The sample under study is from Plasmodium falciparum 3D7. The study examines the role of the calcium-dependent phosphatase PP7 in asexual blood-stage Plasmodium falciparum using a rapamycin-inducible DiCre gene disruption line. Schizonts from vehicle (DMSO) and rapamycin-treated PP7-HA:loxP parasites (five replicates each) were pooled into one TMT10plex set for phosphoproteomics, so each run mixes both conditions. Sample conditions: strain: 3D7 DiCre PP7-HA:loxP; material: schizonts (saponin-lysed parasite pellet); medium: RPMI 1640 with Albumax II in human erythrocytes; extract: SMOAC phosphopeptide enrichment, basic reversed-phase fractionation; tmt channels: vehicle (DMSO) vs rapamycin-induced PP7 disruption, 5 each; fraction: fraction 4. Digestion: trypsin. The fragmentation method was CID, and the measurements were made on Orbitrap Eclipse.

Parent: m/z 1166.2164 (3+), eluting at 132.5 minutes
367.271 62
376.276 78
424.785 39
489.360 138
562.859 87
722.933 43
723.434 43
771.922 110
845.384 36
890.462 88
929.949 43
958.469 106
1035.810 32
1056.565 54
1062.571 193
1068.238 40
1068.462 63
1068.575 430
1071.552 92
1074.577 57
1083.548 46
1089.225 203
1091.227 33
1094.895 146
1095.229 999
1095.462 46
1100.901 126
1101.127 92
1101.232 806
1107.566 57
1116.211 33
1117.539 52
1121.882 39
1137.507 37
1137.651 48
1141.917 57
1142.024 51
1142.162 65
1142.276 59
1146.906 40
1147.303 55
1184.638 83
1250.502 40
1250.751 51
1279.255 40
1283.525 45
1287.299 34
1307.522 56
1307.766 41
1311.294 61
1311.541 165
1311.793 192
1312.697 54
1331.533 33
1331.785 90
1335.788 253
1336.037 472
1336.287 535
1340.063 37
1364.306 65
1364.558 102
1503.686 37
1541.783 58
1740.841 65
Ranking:
1. [TMT6plex]-NEEENILLQNNS[Phospho]MSS[Phospho]S[Phospho]IYIDK[TMT6plex]K[TMT6plex] (confidence 0.25)
2. [TMT6plex]-NEEENILLQNNS[Phospho]MS[Phospho]S[Phospho]SIYIDK[TMT6plex]K[TMT6plex] (confidence 0.20)
3. [TMT6plex]-NEEENILLQNNSMS[Phospho]S[Phospho]S[Phospho]IYIDK[TMT6plex]K[TMT6plex] (confidence 0.15)
4. [TMT6plex]-NEEENILLQNNS[Phospho]MS[Phospho]SS[Phospho]IYIDK[TMT6plex]K[TMT6plex] (confidence 0.15)
Measured neutral mass: 3495.627 Da
Explained peaks (first sequence): y1 = 376.276, y2++ = 367.271, y3++ = 424.785, y5++ = 562.859, b5 = 845.384, b6 = 958.469, b7 = 1071.552, b8 = 1184.638, b9 = 1312.697, y11-H3PO4++ = 929.949, y20-H2O++ = 1503.686, b13-H3PO4 = 1740.841